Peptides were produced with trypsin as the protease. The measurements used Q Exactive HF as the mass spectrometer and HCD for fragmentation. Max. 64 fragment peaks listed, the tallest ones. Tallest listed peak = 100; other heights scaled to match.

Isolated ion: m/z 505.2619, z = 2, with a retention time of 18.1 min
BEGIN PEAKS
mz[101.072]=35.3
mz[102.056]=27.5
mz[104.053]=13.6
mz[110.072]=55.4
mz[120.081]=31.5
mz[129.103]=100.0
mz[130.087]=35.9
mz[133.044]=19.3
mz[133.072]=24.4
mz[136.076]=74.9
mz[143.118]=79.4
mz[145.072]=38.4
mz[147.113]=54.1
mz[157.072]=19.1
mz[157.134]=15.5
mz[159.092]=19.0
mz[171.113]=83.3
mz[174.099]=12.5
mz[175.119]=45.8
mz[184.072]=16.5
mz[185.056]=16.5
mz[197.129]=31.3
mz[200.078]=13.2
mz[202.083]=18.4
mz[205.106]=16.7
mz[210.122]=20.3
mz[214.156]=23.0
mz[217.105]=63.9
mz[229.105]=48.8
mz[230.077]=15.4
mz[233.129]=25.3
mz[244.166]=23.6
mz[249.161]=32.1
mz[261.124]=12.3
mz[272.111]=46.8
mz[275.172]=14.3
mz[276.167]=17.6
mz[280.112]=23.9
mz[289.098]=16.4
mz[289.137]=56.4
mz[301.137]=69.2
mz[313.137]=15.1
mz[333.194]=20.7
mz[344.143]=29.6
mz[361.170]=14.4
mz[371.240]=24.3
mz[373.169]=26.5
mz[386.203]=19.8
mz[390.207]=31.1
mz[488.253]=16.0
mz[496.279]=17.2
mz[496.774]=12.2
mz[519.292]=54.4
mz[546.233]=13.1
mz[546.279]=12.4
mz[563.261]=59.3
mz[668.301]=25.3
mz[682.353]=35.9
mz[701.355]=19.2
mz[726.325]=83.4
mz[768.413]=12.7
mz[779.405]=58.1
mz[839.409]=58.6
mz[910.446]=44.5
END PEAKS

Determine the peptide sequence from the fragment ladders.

The 2+ precursor ion, m/z 505.2619, has neutral mass 1008.509 Da.

y fragments, read from the C-terminus, starting with one water and one proton (19.018):
y1 147.113: +128.095 = K
y2 275.172: +128.059 = Q
y4 563.261: +288.089 = maybe C(+57.02) + Q; order not shown
y5 726.325: +163.064 = Y
y6 839.409: +113.084 = L/I
y7 910.446: +71.037 = A
MH+ - last y ion: 99.07 = V

The steps fix VALY[288.089 Da]QK, where a mass stands for residues that they leave open. L = Leu or Ile.

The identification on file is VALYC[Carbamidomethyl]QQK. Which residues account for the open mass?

288.089 Da is C[Carbamidomethyl]Q, whose residues add up to 288.089.
Calculated mass 1008.506 Da; observed 1008.509 Da.

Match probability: 0.99
Peak annotations: 101.072 [imm Q], 129.103 [y1-H2O], 130.087 [y1-NH3], 133.044 [imm C(cam)], 136.076 [imm Y], 143.118 [a2], 147.113 [y1], 171.113 [b2], 275.172 [y2], 386.203 [y3-NH3], 546.233 [y4-NH3], 563.261 [y4], 726.325 [y5], 839.409 [y6], 910.446 [y7]